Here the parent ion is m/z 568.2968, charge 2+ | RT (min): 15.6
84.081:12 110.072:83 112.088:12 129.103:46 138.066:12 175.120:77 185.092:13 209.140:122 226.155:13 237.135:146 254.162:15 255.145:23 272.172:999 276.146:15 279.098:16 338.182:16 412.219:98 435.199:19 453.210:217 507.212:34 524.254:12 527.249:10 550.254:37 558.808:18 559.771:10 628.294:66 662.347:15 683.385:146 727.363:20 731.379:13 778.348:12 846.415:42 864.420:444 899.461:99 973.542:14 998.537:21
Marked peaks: 175.12: y1 +R, 272.17: y2 +P, 683.39: y6, 899.46: y8 +TD, 998.54: y9 +V, 237.14: b2 +HV, 338.18: b3 +T, 453.21: b4 +D, 864.42: b8, 254.16: y2-H2O, 255.15: y2-NH3, 435.20: b4-H2O, 731.38: b7-H2O, 846.42: b8-H2O, 209.14: a2, 226.16: int PK, 412.22: int DPKA, 84.08: imm K-NH3, 110.07: imm H, 112.09: imm R-NH3
Best hit: HVTDPKADPR - near certain
Elemental formula: C48H78N16O16; Calculated mass: 1134.5782 Da; Share of listed intensity explained: 88%; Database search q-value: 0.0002; Source protein: Nesprin-2 (SYNE2, Q8WXH0); Location: 6688-6697; Measured neutral mass: 1134.579 Da; Stretches of unproven order: P5-D8

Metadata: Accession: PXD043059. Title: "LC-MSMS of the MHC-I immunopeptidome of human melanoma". This one is from Homo sapiens. Sample details: extract: MHC class I immunoprecipitated peptides. Enzyme field: none; sample not digested. Instrument used: orbitrap.